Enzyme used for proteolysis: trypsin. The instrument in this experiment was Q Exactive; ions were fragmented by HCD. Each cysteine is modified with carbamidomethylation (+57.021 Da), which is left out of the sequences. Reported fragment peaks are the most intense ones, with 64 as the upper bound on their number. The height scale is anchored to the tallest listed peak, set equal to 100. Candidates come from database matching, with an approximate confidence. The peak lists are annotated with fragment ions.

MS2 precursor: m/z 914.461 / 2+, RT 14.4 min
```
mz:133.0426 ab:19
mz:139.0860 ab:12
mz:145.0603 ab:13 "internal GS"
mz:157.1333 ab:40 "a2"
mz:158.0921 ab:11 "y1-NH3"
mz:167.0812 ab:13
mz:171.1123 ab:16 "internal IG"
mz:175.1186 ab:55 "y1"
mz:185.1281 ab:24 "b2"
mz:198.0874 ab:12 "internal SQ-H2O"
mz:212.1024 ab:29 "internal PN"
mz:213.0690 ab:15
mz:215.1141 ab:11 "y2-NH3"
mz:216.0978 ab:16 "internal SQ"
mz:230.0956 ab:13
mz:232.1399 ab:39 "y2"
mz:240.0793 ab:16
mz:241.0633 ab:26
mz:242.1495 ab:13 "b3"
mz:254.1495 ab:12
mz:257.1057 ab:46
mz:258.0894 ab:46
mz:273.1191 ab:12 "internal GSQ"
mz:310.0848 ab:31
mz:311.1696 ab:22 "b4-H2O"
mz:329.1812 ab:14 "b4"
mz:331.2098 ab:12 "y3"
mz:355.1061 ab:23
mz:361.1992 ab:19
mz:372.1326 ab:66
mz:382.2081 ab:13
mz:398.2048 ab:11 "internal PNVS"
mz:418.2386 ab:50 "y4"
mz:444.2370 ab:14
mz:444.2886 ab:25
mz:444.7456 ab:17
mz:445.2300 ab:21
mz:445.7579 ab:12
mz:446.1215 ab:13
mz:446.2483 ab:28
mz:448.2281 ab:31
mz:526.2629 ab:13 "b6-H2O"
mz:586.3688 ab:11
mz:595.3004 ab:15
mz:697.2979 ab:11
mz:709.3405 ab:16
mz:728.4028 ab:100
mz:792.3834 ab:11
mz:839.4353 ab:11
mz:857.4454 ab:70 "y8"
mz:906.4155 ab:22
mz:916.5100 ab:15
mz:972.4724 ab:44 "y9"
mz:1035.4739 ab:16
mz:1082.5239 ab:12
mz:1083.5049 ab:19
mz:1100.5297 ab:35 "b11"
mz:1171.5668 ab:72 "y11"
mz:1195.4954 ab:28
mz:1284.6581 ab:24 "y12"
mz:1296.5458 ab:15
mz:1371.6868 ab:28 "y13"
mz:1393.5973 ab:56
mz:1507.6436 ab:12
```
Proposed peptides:
#1 AIGSQSLAQDEPNVSVGR: 99%
Modified residues: none
Chemical formula: C75H126N24O29
Intensity explained: 43%
Cleavages seen: 13 of 17
Measured neutral mass: 1826.907 Da
Order taken from the database: A1-I2, A8-Q9, P12-V14